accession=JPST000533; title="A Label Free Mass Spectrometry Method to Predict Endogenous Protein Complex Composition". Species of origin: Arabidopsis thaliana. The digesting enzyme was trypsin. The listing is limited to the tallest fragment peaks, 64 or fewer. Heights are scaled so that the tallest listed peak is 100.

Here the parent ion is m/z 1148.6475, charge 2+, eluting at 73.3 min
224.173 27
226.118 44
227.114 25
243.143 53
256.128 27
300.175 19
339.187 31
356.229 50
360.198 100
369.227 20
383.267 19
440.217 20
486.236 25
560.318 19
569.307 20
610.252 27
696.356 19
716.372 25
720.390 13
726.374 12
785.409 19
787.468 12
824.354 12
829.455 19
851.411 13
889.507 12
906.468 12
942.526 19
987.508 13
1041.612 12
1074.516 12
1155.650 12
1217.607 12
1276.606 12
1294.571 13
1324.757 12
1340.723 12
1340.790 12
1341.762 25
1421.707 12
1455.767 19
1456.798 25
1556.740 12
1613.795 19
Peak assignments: 360.198 y3 +NAR, 716.372 y6 +QID, 829.455 y7 +L, 942.526 y8 +L, 1041.612 y9 +V, 1155.650 y10 +N, 1340.723 y12 +NA, 1455.767 y13 +D, 243.143 b2 +NK, 356.229 b3 +I, 226.118 b2-NH3
Candidates, best first: {"NKILTATVDNANVLLQIDNAR": "firm"}
Theoretical neutral mass: 2295.2547 Da | Intensity explained: 38% | Cleavages seen: 10 of 20 | Species: Homo sapiens | Neutral mass: 2295.280 Da | Residues the ladder does not order: N1-K2, L4-V8, N10-A11, Q16-D18, N19-R21